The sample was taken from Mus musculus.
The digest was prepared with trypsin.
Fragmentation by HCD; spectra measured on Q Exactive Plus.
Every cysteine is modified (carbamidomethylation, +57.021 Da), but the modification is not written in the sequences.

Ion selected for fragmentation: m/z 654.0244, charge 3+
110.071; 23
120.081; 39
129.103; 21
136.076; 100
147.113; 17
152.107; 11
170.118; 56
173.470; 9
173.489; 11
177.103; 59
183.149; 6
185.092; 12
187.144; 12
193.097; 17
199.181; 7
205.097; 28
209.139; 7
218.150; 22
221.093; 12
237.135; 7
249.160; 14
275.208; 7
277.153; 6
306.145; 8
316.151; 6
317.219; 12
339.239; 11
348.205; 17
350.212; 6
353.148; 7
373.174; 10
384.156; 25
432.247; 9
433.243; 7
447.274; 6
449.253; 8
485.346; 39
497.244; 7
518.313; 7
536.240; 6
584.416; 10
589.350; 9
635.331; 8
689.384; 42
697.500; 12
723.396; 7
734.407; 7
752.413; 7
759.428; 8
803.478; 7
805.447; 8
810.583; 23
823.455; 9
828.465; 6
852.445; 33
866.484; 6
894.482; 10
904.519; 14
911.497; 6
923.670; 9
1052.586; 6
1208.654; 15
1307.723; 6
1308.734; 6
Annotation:
Y immonium	136.076
a2	177.103
y7	689.384
F immonium	120.081
y8	852.445
b2	205.097
H immonium	110.071
y2	218.150
y1-H2O	129.103
YG-CO internal	193.097
y1	147.113
PLH internal	348.205
y11	1208.654
y3	317.219
YG internal	221.093
b9	894.482
GSLD internal	373.174
PLHVAA internal	589.350
y4	432.247
b8	823.455
TPLH internal	449.253
b6-H2O	635.331
b3	306.145
b7	752.413
HV-CO internal	209.139
PLHVA internal	518.313
HV internal	237.135
a9	866.484
PLHV internal	447.274
SLD internal	316.151
y12 13C	1308.734
y12	1307.723
Hits:
1. GFTPLHVAAK[hydroxyisobutyryl]YGSLDVAK 90%
PTMs: hydroxyisobutyrylation on K10
Molecular formula: C91H142N22O26
Theoretical neutral mass: 1959.0466 Da
Error: +2.5 ppm
Matched intensity: 61%
Protein match: Ankyrin-2 (Ank2, Q8C8R3)
Order not shown by the fragments: G1-F2, P4-H6, G12-L14